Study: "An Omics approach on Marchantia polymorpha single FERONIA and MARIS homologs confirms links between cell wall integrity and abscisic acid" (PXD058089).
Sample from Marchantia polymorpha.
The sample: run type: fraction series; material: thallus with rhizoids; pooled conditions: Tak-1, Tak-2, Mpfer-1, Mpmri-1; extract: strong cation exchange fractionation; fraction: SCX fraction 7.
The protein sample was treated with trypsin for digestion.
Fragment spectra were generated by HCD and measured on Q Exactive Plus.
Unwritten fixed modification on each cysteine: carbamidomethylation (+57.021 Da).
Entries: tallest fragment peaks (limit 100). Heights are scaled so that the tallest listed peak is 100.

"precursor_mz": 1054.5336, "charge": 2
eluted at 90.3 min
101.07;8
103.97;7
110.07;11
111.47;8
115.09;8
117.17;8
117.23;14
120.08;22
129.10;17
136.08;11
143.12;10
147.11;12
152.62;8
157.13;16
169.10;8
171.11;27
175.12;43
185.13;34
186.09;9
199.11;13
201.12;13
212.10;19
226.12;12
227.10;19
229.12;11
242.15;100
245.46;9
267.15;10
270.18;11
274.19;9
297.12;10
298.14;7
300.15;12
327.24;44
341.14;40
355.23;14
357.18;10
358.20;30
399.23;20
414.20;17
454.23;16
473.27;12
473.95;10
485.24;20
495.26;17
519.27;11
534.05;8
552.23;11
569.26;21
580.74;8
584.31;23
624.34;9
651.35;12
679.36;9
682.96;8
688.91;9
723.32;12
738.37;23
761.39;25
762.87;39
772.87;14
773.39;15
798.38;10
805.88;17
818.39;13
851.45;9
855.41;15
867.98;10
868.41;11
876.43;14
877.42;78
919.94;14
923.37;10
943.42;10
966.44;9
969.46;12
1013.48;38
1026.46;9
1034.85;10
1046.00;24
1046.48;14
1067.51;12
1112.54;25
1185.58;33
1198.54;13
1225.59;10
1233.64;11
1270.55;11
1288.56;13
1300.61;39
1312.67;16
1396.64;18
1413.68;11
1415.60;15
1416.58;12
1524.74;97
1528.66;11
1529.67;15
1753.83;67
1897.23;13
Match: VAVEGQPDSIVHDIENMVR, probability 90%
Calculated monoisotopic mass: 2107.0368 Da | Share of listed intensity explained: 32% | Observed mass: 2107.053 Da | Order not fixed by the main ion series: V1-A2, G5-Q6, P7-D8, S9-I10, I14-E15, N16-M17
Fragment assignments: 101.07 [Q immonium], 110.07 [H immonium], 143.12 [a2], 171.11 [b2], 175.12 [y1], 270.18 [b3], 274.19 [y2], 300.15 [internal AVE], 341.14 [internal QPD], 357.18 [internal IEN], 399.23 [b4], 414.20 [internal VEGQ], 519.27 [y4], 584.31 [b6], 761.39 [y6], 762.87 [y13²⁺], 818.39 [y14-NH3²⁺], 855.41 [y15²⁺], 876.43 [y7], 919.94 [y16²⁺], 969.46 [y17²⁺], 1013.48 [y8], 1046.00 [precursor-NH3²⁺], 1112.54 [y9], 1312.67 [y11], 1524.74 [y13]